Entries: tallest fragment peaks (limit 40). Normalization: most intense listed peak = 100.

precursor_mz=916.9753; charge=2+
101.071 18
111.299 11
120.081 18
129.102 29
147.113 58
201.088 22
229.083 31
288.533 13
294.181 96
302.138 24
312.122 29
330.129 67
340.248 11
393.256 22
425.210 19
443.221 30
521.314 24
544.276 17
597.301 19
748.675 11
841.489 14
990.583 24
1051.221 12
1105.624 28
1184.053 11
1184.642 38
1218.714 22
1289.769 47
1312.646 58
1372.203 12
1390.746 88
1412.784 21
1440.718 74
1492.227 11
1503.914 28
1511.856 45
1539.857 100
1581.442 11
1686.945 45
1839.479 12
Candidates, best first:
1. (ac)-DATLTALDRGQQQVFK 90%
Chemical formula: C79H129N23O27; Theoretical neutral mass: 1831.9428 Da; Intensity explained: 57%; Bonds covered: 7 of 15; From protein: Trifunctional enzyme subunit alpha, mitochondrial (HADHA, P40939); Position in protein: 391-406; Observed mass: 1831.936 Da
Fragment ions:
101.071 18 imm(Q)
111.299 11 unknown
120.081 18 imm(F)
129.102 29 y1-H2O
147.113 58 y1
201.088 22 a2
229.083 31 b2
288.533 13 unknown
294.181 96 y2
302.138 24 a3
312.122 29 b3-H2O
330.129 67 b3
340.248 11 unknown
393.256 22 y3
425.210 19 b4-H2O
443.221 30 b4
521.314 24 y4
544.276 17 y9-H2O++
597.301 19 unknown
748.675 11 unknown
841.489 14 unknown
990.583 24 unknown
1051.221 12 unknown
1105.624 28 unknown
1184.053 11 unknown
1184.642 38 unknown
1218.714 22 unknown
1289.769 47 unknown
1312.646 58 b12
1372.203 12 unknown
1390.746 88 y12
1412.784 21 unknown
1440.718 74 b13
1492.227 11 unknown
1503.914 28 unknown
1511.856 45 unknown
1539.857 100 unknown
1581.442 11 unknown
1686.945 45 unknown
1839.479 12 unknown

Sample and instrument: In terms of species, the sample is from Homo sapiens. Proteolysis: trypsin. The fragments were produced by HCD.